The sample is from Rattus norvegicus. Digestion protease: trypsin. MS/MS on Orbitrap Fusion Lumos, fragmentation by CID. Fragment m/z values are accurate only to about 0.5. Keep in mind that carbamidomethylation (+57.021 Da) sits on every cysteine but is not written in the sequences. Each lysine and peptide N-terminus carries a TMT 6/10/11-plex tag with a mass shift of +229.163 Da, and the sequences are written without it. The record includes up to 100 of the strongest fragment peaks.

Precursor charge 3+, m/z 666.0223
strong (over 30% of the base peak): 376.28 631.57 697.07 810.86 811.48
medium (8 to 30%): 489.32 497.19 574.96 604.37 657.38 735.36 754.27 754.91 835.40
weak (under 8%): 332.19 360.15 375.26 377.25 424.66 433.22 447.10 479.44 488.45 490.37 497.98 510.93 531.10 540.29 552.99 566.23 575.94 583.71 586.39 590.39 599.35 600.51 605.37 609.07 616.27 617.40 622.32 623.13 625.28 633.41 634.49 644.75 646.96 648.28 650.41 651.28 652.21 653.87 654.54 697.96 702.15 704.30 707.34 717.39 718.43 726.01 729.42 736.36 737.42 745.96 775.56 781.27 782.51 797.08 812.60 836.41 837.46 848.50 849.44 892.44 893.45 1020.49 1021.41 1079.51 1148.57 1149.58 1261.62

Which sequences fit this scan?
QNQEYQQLMDIK, probability 0.99

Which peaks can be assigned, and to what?
376.28 y1
489.32 y2
604.37 y3
735.36 y4
848.50 y5
729.42 b4
892.44 b5
1020.49 b6
510.93 b6(2+)
1148.57 b7
574.96 b7(2+)
631.57 b8(2+)
697.07 b9(2+)
754.27 b10(2+)
810.86 b11(2+)
586.39 y3-18
717.39 y4-18
377.25 y1+i
490.37 y2+i
605.37 y3+i
718.43 y4-18+i
736.36 y4+i
849.44 y5+i
893.45 b5+i
1021.41 b6+i
1149.58 b7+i